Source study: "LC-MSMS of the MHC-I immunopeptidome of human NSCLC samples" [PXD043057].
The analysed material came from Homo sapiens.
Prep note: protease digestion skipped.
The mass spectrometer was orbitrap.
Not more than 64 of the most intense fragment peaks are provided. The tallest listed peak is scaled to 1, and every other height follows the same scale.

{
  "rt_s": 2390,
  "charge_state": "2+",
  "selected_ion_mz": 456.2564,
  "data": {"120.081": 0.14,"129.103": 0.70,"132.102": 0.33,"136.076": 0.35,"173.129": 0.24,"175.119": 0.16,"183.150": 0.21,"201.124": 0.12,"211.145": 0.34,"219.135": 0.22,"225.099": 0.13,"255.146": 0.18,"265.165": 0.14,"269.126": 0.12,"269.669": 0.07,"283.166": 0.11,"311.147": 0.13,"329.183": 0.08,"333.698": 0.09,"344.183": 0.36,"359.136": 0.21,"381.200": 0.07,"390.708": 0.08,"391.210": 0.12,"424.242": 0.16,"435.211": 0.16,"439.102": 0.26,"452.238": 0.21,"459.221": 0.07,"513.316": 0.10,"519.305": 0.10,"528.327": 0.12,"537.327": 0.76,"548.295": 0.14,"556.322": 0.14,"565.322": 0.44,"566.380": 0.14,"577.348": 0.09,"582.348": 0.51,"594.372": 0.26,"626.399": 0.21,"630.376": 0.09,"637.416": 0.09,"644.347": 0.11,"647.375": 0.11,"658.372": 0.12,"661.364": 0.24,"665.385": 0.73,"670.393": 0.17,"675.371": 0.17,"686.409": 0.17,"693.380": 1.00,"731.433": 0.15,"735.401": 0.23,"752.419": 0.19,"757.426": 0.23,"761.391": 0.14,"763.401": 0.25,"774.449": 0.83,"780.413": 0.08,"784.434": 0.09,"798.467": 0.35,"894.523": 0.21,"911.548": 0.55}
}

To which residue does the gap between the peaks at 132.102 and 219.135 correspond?
gap=87.033; residue=serine (S); residue mass=87.032

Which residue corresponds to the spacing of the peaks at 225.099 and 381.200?
The match is arginine (R): gap 156.101, residue mass 156.101.

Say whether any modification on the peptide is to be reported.
No reportable modification.

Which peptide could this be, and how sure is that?
- HSRALQSI, probability 99%

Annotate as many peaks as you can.
132.10 y1; 219.14 y2; 774.45 y7; 225.10 b2; 381.20 b3; 452.24 b4; 565.32 b5; 283.17 b5^2+; 693.38 b6; 780.41 b7; 390.71 b7^2+; 201.12 y2-H2O; 329.18 y3-H2O; 670.39 y6-NH3; 757.43 y7-NH3; 435.21 b4-NH3; 548.30 b5-NH3; 675.37 b6-H2O; 424.24 a4; 537.33 a5; 665.39 a6; 752.42 a7

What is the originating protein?
ATP-dependent zinc metalloprotease YME1L1 (YME1L1, Q96TA2), residues 185 to 192.

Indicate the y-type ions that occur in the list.
y1, y2 and y7.

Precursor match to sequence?
Against the calculated m/z of 456.2565, the error is -0.2 ppm.